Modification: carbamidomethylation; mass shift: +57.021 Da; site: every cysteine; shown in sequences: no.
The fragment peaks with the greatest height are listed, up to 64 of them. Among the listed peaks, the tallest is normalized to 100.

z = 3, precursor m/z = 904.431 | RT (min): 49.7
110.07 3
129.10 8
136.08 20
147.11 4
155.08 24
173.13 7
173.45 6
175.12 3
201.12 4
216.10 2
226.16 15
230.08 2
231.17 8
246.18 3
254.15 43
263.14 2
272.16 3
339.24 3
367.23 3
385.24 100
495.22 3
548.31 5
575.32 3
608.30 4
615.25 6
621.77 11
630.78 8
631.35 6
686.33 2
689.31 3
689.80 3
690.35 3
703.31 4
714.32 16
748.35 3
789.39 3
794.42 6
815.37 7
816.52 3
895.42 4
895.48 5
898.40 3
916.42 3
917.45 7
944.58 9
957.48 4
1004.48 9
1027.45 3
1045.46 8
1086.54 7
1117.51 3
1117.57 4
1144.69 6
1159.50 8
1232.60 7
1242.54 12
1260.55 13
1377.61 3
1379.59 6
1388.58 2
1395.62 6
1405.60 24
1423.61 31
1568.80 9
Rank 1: IEHDLIGDKEISNECYYGVQTAR selected as M+1 - tentative, 60%; IEHDLIGDKEISDECYYGVQTAR - speculative, 30%
Different peptides fit this precursor.
Neutral mass: 2710.271 Da (M+1 peak)
Assigned peaks for the first candidate: immonium Y at 136.08, y7 at 794.42, y6 at 631.35, y8 at 957.48, b5 at 608.30, y9 at 1117.51, y1 at 175.12, immonium H at 110.07, b4 at 495.22

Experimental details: The study's record names Sulfurospirillum multivorans and Sulfurospirillum cavolei NBRC 109482. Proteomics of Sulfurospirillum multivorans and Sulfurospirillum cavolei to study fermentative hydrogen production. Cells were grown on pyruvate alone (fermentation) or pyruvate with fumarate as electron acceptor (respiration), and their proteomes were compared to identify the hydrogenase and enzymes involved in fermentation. The sample: material: cells; extract: crude extract, short SDS gel cleanup. Protease: trypsin. The mass spectrometer used was Orbitrap Fusion, with HCD as the fragmentation method.